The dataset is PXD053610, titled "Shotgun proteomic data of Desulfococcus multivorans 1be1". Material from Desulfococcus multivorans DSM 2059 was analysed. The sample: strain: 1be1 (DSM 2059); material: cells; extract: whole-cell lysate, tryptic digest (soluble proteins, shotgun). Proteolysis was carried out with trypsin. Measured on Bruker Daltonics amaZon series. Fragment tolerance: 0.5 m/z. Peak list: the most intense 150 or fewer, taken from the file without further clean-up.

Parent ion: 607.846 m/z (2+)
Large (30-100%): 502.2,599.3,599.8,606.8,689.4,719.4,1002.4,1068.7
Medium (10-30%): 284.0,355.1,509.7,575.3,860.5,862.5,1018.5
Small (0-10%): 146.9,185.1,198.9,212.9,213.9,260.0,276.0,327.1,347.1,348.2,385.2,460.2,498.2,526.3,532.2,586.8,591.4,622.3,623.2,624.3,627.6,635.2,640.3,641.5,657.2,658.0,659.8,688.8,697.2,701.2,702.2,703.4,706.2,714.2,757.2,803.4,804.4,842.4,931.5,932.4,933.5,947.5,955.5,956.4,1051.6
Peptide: LVAAGNNPMSIK, probability 0.99
Elemental formula: C52H91N15O16S
Calculated mass: 1213.6489 Da
Explained intensity: 62%
Bond coverage: 9 of 11
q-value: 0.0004
Organism: Desulfococcus multivorans
Measured neutral mass: 1213.677 Da
Fragment matches: y1 = 146.9, y2 = 260.0, y3 = 347.1, y5 = 575.3, y6 = 689.4, y7 = 803.4, y8 = 860.5, y9 = 931.5, y10 = 1002.4, y10²⁺ = 502.2, b3 = 284.0, b4 = 355.1, b6 = 526.3, b7 = 640.3, b10 = 955.5, b11 = 1068.7, y4-H2O = 460.2, y8-H2O = 842.4, b7-H2O = 622.3, b8-H2O = 719.4, b11-NH3 = 1051.6, a2 = 185.1, a4 = 327.1, a6 = 498.2, parent-NH3²⁺ = 599.8